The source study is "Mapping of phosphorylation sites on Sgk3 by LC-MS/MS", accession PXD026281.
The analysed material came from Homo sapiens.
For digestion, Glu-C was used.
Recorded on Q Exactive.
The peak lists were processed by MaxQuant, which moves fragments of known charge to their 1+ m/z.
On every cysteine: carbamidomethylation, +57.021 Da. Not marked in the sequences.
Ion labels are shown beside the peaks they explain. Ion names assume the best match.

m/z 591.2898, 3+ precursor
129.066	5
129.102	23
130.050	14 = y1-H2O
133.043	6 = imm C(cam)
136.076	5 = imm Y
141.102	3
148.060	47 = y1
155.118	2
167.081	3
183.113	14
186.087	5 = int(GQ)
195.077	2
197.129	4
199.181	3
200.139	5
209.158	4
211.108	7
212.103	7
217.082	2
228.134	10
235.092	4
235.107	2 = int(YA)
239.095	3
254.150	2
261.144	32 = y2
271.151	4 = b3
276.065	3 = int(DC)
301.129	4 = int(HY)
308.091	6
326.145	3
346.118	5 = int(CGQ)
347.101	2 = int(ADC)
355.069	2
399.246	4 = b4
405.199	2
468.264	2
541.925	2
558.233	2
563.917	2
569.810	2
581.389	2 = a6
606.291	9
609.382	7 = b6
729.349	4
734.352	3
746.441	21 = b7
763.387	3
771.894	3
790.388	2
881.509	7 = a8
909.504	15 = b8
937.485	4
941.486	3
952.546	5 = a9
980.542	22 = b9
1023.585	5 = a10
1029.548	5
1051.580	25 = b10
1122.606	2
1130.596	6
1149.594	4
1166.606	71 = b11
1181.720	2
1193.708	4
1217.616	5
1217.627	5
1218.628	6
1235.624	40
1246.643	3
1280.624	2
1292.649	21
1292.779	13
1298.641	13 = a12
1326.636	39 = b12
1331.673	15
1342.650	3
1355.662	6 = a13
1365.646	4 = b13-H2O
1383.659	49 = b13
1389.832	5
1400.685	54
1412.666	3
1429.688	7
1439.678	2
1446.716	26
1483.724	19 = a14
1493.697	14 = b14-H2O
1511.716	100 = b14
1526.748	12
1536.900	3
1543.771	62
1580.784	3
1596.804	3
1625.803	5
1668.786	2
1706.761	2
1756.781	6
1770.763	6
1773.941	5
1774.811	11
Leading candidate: GGRKPLHYAADCGQLE (prob. 99%)
Monoisotopic mass: 1770.8472 Da
Precursor error: +0.2 ppm
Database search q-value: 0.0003
From protein: Myotrophin (MTPN, P58546)
Precursor neutral mass: 1770.848 Da
Order not fixed by the main ion series: G1-R3, P5-L6